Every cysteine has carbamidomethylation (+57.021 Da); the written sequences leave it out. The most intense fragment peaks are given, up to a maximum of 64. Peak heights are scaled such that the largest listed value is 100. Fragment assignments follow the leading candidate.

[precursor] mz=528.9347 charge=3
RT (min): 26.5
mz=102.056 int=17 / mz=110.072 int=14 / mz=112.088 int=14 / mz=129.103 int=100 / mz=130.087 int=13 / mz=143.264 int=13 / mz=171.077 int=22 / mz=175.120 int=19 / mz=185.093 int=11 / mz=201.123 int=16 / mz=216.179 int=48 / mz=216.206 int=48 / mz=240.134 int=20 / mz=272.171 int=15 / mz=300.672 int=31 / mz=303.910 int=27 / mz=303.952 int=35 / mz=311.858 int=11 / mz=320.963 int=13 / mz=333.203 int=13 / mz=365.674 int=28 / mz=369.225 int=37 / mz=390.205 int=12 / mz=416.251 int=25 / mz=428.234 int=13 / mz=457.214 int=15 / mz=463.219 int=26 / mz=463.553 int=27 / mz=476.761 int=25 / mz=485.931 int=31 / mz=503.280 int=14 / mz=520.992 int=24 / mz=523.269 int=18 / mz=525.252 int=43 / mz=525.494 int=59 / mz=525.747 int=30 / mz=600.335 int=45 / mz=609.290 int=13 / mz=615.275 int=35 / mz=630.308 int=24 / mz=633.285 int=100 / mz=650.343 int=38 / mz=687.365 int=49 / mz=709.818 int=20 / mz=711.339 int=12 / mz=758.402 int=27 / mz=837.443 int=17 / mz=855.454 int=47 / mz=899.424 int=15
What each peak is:
129.103,y1-H2O
130.087,y1-NH3
201.123,y2-NH3
300.672,y6(2+)
365.674,b7(2+)
416.251,y4
428.234,y9(2+)
476.761,y10(2+)
503.280,y5
600.335,y6
615.275,b6-H2O
633.285,b6
687.365,y7
711.339,b15-NH3(2+)
758.402,y8
837.443,y9-H2O
855.454,y9
Hits:
  KSQSDSPPASPSPTAK - fairly high
Share of listed intensity explained: 44%
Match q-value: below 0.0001
Source protein: Protein phosphatase 1, regulatory subunit 12B (Ppp1r12b, A0A571BGD8)
Residues: 16-31
Organism: Mus musculus
Order not shown by the fragments: K1-S6, P13-K16

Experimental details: The sample was obtained from Mus musculus. The sample: genotype: wild type; health: healthy. Protein cleavage by trypsin. Instrument and fragmentation method: Q Exactive HF-X, HCD.